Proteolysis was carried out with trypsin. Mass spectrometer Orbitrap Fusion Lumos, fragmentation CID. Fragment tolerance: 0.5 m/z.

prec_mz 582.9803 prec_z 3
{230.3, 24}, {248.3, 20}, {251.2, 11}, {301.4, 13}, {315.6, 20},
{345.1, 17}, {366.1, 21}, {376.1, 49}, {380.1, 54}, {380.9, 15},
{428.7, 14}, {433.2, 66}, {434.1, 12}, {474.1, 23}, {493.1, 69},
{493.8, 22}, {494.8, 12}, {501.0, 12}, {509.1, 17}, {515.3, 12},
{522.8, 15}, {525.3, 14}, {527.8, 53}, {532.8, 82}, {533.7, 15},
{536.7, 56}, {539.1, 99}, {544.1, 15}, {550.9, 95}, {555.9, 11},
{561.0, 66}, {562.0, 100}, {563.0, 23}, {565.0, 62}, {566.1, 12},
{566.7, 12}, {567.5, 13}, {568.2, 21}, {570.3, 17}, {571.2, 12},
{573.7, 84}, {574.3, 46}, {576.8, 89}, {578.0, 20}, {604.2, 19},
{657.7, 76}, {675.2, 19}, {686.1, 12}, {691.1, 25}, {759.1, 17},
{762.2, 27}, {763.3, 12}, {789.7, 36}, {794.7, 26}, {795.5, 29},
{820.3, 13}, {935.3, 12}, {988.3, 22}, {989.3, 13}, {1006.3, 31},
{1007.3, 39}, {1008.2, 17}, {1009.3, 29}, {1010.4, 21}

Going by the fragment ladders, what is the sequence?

In neutral form, the 3+ precursor at m/z 582.9803 has a mass of 1745.919 Da.

Beginning at water plus a proton (19.018), read the y ions from the C-terminus:
y1 376.1: +357.1 = K(+229.16)
y2 433.2: +57.1 = G
y3 562.0: +128.8 = E
y4 675.2: +113.2 = L/I
y5 762.2: +87.0 = S
y7 988.3: +226.1 = perhaps E + P, or L/I + L/I (order unknown)
Gap between the last y ion and the whole peptide (MH+): 758.6 = a gap (residues unknown)

With a proton (1.007) as the starting point, the b ladder from the N-terminus reads:
b2 501.0: +500.0 = perhaps D + R, after taking off the terminal +229.16 (order unknown)
b4 759.1: +258.1 = possibly E + E

Reading, N- to C-terminus: <gap 500.0><gap 258.1><gap 226.1>SLEGK[TMT6plex] (unresolved stretches are given as masses). L is written for L/I.

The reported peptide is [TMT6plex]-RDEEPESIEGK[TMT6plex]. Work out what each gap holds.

500.0 = [TMT6plex]-RD (calculated 500.291)
258.1 = EE (calculated 258.085)
226.1 = PE (calculated 226.095)
Calculated mass 1745.920 Da; observed 1745.919 Da.

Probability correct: 99%
Matched peaks: 376.1 is y1, 433.2 is y2, 562.0 is y3, 675.2 is y4, 762.2 is y5, 988.3 is y7, 501.0 is b2, 251.2 is b2 2+, 315.6 is b3 2+, 759.1 is b4, 380.1 is b4 2+, 428.7 is b5 2+, 493.1 is b6 2+, 536.7 is b7 2+, 657.7 is b9 2+, 686.1 is b10 2+, 544.1 is y3-H2O, 527.8 is b7-H2O 2+, 576.8 is prec-H2O 3+, 434.1 is y2 iso1, 563.0 is y3 iso1, 763.3 is y5 iso1, 989.3 is y7 iso1